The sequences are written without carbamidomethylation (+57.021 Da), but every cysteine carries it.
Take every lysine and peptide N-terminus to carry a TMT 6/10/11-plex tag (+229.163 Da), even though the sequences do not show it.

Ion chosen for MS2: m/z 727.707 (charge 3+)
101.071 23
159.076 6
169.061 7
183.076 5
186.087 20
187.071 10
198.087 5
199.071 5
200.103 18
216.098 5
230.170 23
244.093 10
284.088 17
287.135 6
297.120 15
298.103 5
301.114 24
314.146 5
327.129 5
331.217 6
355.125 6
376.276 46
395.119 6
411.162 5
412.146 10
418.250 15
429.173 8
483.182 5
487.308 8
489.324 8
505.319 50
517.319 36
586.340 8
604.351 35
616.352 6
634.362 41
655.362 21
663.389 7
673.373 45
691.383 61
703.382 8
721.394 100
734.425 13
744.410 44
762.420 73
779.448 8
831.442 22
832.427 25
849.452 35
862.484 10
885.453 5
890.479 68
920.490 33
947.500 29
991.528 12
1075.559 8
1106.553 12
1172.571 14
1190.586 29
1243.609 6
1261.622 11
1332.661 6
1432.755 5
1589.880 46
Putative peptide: TSVSSAQGQDAAQSEEK, almost certain
Modifications: only the fixed ones
Chemical formula: C83[13C]8H151N23[15N]2O36
Monoisotopic mass: 2180.0963 Da
Explained intensity: 86%
Organism: Homo sapiens
Cleavage: one end was not made by the enzyme
Annotation: 101.07: immonium Q, 159.08: SA internal, 186.09: QG internal, 187.07: DA internal, 198.09: QS-H2O internal, 200.10: AQ internal, 216.10: QS internal, 230.17: whole tag, 244.09: QD internal, 287.14: SAQ internal, 301.11: GQD internal, 314.15: QGQ internal, 331.22: b(1), 376.28: y(1), 418.25: b(2), 429.17: QGQD internal, 487.31: y(2)-H2O, 489.32: a(3), 505.32: y(2), 517.32: b(3), 586.34: b(4)-H2O, 604.35: b(4), 616.35: y(3)-H2O, 634.36: y(3), 663.39: a(5), 673.37: b(5)-H2O, 691.38: b(5), 703.38: y(4)-H2O, 721.39: y(4), 734.43: a(6), 744.41: b(6)-H2O, 762.42: b(6), 831.44: y(5)-H2O, 832.43: y(5)-NH3, 849.45: y(5), 862.48: a(7), 890.48: b(7), 920.49: y(6), 947.50: b(8), 991.53: y(7), 1075.56: b(9), 1106.55: y(8), 1172.57: b(10)-H2O, 1190.59: b(10), 1243.61: b(11)-H2O, 1261.62: b(11), 1332.66: b(12)

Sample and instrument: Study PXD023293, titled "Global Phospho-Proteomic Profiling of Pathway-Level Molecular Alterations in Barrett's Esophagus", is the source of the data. This sample is of Homo sapiens origin. Experimental condition: material: esophageal biopsy; multiplexed: Barrett's esophagus, paired adjacent normal and non-Barrett's control biopsies. Protease: trypsin. Instrument used: Q Exactive HF-X. Fragments with a clear isotope pattern were recalculated as singly charged ions.